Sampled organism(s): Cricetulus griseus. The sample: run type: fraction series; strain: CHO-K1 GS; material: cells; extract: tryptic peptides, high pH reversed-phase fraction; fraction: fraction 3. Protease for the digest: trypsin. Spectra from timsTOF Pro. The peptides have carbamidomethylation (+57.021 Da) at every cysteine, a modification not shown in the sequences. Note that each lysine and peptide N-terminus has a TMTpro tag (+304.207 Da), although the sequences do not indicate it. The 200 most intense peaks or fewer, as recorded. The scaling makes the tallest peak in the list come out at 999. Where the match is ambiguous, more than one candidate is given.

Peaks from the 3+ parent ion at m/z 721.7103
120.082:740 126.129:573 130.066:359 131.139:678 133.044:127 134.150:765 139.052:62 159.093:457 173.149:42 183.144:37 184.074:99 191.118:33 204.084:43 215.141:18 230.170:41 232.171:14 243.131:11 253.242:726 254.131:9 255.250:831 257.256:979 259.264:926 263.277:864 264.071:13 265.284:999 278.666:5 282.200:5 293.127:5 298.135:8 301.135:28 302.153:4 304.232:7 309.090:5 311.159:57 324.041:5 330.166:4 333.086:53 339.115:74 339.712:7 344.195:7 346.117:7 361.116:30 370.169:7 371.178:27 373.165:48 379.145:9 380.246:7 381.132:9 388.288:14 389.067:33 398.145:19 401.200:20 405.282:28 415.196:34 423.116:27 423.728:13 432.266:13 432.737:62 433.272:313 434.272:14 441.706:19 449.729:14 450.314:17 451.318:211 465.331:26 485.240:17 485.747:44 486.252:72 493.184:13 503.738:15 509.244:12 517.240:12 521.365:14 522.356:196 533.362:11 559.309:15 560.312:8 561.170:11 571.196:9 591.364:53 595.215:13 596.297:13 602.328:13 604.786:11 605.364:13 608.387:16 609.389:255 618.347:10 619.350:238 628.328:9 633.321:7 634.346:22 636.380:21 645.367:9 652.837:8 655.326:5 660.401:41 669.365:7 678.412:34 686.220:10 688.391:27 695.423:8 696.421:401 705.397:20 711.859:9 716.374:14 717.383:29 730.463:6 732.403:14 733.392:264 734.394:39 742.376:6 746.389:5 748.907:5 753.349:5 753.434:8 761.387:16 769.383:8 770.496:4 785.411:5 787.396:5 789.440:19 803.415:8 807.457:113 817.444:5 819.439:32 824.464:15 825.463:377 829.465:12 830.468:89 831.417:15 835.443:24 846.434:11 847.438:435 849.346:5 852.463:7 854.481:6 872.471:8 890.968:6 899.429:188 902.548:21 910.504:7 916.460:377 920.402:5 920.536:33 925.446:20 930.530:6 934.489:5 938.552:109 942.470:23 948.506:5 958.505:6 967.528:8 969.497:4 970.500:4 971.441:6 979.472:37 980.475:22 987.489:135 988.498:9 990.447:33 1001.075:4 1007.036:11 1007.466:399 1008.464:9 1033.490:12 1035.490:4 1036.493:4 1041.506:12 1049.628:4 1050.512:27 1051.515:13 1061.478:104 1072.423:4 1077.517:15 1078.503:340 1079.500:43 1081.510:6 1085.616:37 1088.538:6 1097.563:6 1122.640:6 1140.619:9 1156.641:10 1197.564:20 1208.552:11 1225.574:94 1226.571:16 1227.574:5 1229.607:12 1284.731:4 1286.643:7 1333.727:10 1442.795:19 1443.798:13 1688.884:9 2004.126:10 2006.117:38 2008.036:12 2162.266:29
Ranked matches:
  QWNNCAFLESSAK - very high, 99%
PTMs: only the fixed ones
Matched intensity: 47%
Organism: Cricetulus griseus
Neutral mass: 2162.109 Da
Residues whose order the peaks leave open: none
Fragment matches: 120.082 immonium F, 126.129 tag reporter, 131.139 tag reporter, 133.044 immonium C(cam), 134.150 tag reporter, 159.093 immonium W, 330.166 internal-LES, 339.712 y4-H2O²⁺, 346.117 internal-NCA, 379.145 internal-CAF, 405.282 a1, 433.272 b1, 434.272 b1 isotope, 451.318 y1, 493.184 internal-NCAF, 522.356 y2, 602.328 b2-NH3, 609.389 y3, 619.350 b2, 678.412 y4-H2O, 696.421 y4, 705.397 a3, 716.374 b3-NH3, 733.392 b3, 734.394 b3 isotope, 807.457 y5-H2O, 819.439 a4, 825.463 y5, 847.438 b4, 920.536 y6-H2O, 938.552 y6, 979.472 a5, 980.475 a5 isotope, 990.447 b5-NH3, 1007.466 b5, 1008.464 b5 isotope, 1050.512 a6, 1051.515 a6 isotope, 1061.478 b6-NH3, 1078.503 b6, 1079.500 b6 isotope, 1085.616 y7, 1156.641 y8, 1208.552 b7-NH3, 1225.574 b7, 1226.571 b7 isotope, 1227.574 b7 2nd isotope